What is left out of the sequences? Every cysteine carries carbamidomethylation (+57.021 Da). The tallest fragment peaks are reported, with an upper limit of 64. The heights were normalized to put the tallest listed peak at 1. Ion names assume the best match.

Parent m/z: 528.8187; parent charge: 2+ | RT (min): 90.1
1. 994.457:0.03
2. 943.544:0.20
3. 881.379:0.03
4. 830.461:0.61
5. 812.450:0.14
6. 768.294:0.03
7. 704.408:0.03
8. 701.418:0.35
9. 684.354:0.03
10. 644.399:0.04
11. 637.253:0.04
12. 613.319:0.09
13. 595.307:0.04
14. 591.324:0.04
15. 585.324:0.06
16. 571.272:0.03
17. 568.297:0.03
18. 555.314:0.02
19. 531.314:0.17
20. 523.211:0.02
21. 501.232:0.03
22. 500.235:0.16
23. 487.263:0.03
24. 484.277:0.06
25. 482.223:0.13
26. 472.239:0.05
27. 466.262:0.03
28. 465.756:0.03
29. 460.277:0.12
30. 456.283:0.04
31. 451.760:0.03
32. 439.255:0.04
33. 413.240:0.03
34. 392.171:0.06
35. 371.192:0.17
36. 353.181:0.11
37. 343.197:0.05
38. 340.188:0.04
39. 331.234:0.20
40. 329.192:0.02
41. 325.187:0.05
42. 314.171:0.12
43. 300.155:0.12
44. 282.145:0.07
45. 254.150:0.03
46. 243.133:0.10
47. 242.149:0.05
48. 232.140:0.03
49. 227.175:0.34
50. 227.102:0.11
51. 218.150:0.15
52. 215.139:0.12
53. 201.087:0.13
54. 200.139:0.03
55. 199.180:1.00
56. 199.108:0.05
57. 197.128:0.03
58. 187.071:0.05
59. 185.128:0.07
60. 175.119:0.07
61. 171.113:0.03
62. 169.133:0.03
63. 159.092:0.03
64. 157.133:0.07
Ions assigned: 218.150 [y2 +AK], 331.234 [y3 +I], 460.277 [y4 +E], 531.314 [y5 +A], 644.399 [y6 +L], 701.418 [y7 +G], 830.461 [y8 +E], 943.544 [y9 +L], 227.175 [b2 +IL], 413.240 [b4 +EG], 200.139 [y2-H2O], 812.450 [y8-H2O], 199.180 [a2], 171.113 [int(GL)], 187.071 [int(EG)], 201.087 [int(AE)], 215.139 [int(LE-CO)], 242.149 [int(GLA)], 243.133 [int(LE)], 282.145 [int(LEG-H2O)], 300.155 [int(LEG)], 314.171 [int(LAE)], 371.192 [int(EGLA)]
Call: ILEGLAEIAK (99%)
Molecular formula: C48H85N11O15 | Calculated monoisotopic mass: 1055.6227 Da | Intensity explained: 69% | Bonds covered: 8 of 9 | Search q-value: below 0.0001 | Protein match: GTPase Era (era, Q5LVK9) | Residues: 105-114
Probably mixed in: LAPELPKDHIIIMNMCGR [z=4] - 175.119 [y1], 185.128 [b2], 232.140 [y2], 392.171 [y3], 523.211 [y4], 637.253 [y5], 768.294 [y6], 881.379 [y7], 994.457 [y8]

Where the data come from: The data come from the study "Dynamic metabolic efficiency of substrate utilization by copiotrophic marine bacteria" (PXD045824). The study's record names Alteromonas macleodii and Ruegeria pomeroyi DSS-3. The sample: strain: DSS-3; material: cells; medium: glucose + acetate. Enzymatic digestion was performed using trypsin. Instrument used: Orbitrap Fusion.